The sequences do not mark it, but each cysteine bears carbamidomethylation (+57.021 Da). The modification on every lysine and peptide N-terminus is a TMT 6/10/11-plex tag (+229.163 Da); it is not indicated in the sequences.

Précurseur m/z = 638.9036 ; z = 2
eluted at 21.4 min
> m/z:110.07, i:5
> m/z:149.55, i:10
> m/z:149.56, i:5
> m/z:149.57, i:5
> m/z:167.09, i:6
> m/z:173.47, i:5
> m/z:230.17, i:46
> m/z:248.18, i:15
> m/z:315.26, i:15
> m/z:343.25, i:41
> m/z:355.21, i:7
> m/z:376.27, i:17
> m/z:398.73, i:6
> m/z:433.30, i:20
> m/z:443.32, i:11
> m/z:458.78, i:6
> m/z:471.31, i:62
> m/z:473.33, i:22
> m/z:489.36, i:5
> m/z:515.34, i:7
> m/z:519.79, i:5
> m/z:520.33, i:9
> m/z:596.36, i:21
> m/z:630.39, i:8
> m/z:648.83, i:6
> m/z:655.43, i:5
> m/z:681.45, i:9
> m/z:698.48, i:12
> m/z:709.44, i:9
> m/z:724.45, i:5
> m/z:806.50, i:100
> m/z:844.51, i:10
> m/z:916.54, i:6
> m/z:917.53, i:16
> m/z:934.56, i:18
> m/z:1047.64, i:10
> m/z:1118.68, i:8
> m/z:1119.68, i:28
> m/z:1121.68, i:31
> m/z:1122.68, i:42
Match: LQPLYGK
Certainty: confident, 99%
Error: -2.4 ppm
Share of listed intensity explained: 60%
Cleavages seen: 6 of 6
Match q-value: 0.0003
Protein match: Vacuolar protein sorting/targeting protein 10 (CTHT_0009300, G0S0A2)
Position in protein: 1285-1291
Taxon: Chaetomium thermophilum
Order not fixed by the main ion series: none
Explained peaks:
> m/z:110.07, i:5, label:unknown
> m/z:149.55, i:10, label:unknown
> m/z:149.56, i:5, label:unknown
> m/z:149.57, i:5, label:unknown
> m/z:167.09, i:6, label:unknown
> m/z:173.47, i:5, label:unknown
> m/z:230.17, i:46, label:tag ion
> m/z:248.18, i:15, label:unknown
> m/z:315.26, i:15, label:a(1)
> m/z:343.25, i:41, label:b(1)
> m/z:355.21, i:7, label:unknown
> m/z:376.27, i:17, label:y(1)
> m/z:398.73, i:6, label:unknown
> m/z:433.30, i:20, label:y(2)
> m/z:443.32, i:11, label:a(2)
> m/z:458.78, i:6, label:unknown
> m/z:471.31, i:62, label:b(2)
> m/z:473.33, i:22, label:unknown
> m/z:489.36, i:5, label:unknown
> m/z:515.34, i:7, label:unknown
> m/z:519.79, i:5, label:unknown
> m/z:520.33, i:9, label:unknown
> m/z:596.36, i:21, label:y(3)
> m/z:630.39, i:8, label:precursor-NH3++
> m/z:648.83, i:6, label:unknown
> m/z:655.43, i:5, label:unknown
> m/z:681.45, i:9, label:b(4)
> m/z:698.48, i:12, label:unknown
> m/z:709.44, i:9, label:y(4)
> m/z:724.45, i:5, label:unknown
> m/z:806.50, i:100, label:y(5)
> m/z:844.51, i:10, label:b(5)
> m/z:916.54, i:6, label:unknown
> m/z:917.53, i:16, label:y(6)-NH3
> m/z:934.56, i:18, label:y(6)
> m/z:1047.64, i:10, label:unknown
> m/z:1118.68, i:8, label:unknown
> m/z:1119.68, i:28, label:unknown
> m/z:1121.68, i:31, label:unknown
> m/z:1122.68, i:42, label:unknown

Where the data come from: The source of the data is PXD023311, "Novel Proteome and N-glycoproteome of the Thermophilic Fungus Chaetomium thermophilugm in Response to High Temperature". The biological source of the sample is Thermochaetoides thermophila. Sample details: strain: CGMCC 3.17990; material: mycelium; medium: CCM medium; time: 3 days growth; temperature: 30, 50 and 55 °C mixed in one TMT set; fraction: 8. Protease used: trypsin. How were the spectra acquired? On Q Exactive Plus, using HCD.